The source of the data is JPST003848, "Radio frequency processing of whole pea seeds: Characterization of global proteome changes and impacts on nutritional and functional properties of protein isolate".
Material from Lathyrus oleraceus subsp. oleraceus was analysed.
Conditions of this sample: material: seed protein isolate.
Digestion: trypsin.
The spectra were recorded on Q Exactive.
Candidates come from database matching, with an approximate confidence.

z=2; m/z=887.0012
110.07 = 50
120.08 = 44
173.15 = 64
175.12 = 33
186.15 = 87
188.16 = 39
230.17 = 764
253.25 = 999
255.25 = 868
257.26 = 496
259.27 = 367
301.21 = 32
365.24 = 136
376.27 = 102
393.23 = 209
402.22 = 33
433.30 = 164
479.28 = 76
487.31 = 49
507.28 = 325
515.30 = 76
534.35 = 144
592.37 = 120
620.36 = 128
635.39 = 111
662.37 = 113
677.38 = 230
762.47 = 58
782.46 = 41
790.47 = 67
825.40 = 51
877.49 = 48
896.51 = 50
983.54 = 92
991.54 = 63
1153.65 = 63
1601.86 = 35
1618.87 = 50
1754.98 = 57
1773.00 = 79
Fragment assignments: immonium F 120.08 | intact tag 230.17 | a1 365.24 | y1 376.27 | b1 393.23 | y2 433.30 | a2 479.28 | b2 507.28 | y3 534.35 | a3 592.37 | b3 620.36 | y4 635.39 | b4 677.38 | a5 762.47 | y5 782.46 | b5 790.47 | b6 877.49 | y6 896.51 | y7 983.54 | b7 991.54 | y9 1153.65 | precursor 1773.00
Proposed sequence: (+229.16)-YNLGLSNFTTGK(+229.16)
P(correct): 99%
Molecular formula: C75[13C]8H131N17[15N]2O23
Intensity explained: 47%
Source protein: small monomeric GTPase (KIW84_030634, A0A9D4XNF1)
Residues: 144-155
Residues the ladder does not order: none